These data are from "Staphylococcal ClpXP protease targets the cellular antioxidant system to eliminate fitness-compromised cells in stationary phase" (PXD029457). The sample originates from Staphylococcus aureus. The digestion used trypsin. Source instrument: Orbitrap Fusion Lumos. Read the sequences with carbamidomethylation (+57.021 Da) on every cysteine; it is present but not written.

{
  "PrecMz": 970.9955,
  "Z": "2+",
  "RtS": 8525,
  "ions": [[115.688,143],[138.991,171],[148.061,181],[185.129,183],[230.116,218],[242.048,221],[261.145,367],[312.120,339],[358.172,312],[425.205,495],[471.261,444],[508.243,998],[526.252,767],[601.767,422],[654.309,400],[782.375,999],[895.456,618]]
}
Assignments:
148.061  y1 +E
261.145  y2 +L
312.120  b3 +(-17.03)-QAE
425.205  b4 +I
526.252  b5 +T
654.309  b6 +Q
782.375  b7 +Q
895.456  b8 +I
508.243  b5-H2O
185.129  internal-AL
230.116  internal-TQ
358.172  internal-TQQ
471.261  internal-ITQQ
Candidate sequences:
1. (-17.03)-QAEITQQITEIVGGSAALE, fairly confident
Modifications: cyclisation to pyroglutamate on the N-terminus | Calculated monoisotopic mass: 1939.9739 Da | Share of listed intensity explained: 87% | Cleavages seen: 8 of 18 | Precursor neutral mass: 1939.976 Da